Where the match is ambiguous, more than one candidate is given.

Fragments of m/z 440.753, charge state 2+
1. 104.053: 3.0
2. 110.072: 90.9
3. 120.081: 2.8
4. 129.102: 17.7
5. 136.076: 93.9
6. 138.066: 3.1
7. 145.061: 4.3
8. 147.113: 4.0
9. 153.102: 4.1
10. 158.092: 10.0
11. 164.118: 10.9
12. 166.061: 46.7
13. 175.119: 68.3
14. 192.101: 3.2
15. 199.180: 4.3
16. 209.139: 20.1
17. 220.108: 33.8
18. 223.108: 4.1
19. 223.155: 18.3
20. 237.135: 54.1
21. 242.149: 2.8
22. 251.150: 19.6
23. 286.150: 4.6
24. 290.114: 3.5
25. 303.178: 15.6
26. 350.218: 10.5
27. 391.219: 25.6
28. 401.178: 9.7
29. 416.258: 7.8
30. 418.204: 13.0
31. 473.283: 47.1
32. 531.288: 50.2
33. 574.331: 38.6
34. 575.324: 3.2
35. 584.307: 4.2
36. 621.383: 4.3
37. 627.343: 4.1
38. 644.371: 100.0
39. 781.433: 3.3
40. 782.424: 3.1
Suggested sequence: VHLIQDR
P(correct): 0.98
PTMs: none; Calculated mass: 879.4926 Da; Intensity explained: 62%; Backbone bonds with an ion: 5 of 6; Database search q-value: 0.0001; Organism: Neurospora crassa; Order not shown by the fragments: Q5-D6
Peak assignments: {"175.119": "y(1)", "418.204": "y(3)", "531.288": "y(4)", "644.371": "y(5)", "781.433": "y(6)", "391.219": "y(6)++", "237.135": "b(2)", "350.218": "b(3)", "158.092": "y(1)-NH3", "401.178": "y(3)-NH3", "627.343": "y(5)-NH3", "574.331": "b(5)-NH3", "209.139": "a(2)", "223.155": "int. HL-CO", "242.149": "int. IQ", "251.150": "int. HL", "110.072": "imm. H"}

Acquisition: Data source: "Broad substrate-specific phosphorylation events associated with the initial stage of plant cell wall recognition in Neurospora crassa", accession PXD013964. Species: Neurospora crassa. Recorded for this sample: strain: FGSC 2489; genotype: wild type; medium: Vogel's salts, pre-grown on 2% sucrose; treatment: glucomannodextrins; dose: 2 mM; time: 2 minute. Proteolysis: trypsin. MS used: Q Exactive.